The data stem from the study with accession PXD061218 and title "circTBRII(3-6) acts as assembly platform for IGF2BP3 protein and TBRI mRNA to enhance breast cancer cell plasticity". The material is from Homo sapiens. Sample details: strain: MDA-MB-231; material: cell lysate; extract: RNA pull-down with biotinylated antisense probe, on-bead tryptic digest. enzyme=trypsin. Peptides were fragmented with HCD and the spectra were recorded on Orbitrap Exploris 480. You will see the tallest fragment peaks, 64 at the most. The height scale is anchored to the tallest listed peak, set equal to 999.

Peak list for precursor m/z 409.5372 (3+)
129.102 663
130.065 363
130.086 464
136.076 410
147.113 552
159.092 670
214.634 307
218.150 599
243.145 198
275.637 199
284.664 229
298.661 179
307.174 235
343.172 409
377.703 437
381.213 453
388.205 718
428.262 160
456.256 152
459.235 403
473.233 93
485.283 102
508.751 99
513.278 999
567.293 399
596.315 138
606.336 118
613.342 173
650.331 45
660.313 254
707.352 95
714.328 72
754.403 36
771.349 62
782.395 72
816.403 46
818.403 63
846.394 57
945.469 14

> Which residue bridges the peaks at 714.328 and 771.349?
Gap of 57.021 observed, consistent with residue mass 57.021 for glycine (G).

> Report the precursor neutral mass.
(m/z − 1.00728) × 3 = 1225.590 Da.

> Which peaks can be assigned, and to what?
{"129.102": "y1-H2O", "130.086": "y1-NH3", "136.076": "Imm-Y", "147.113": "y1", "159.092": "Imm-W", "218.150": "y2", "275.637": "y4-NH3 2+", "343.172": "b3", "381.213": "y3", "388.205": "parent-CH4SO 3+", "428.262": "a4", "456.256": "b4", "485.283": "a5", "513.278": "b5", "567.293": "y4", "596.315": "b6-CH4SO", "650.331": "y5-CH4SO", "660.313": "b6", "707.352": "y6-CH4SO", "714.328": "y5", "771.349": "y6", "782.395": "b7-CH4SO", "818.403": "a7", "846.394": "b7"}

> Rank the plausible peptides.
#1 GREIGM[Oxidation]WYAK - secure, 99%

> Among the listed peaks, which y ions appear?
y1, y2, y3, y4, y5 and y6.

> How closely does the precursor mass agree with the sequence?
Computed m/z 409.5377, giving -1.3 ppm error.

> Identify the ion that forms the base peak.
m/z 513.278 is due to b5, that is, the first 5 residues (GREIG), charge 1+.

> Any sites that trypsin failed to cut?
1 (after R2).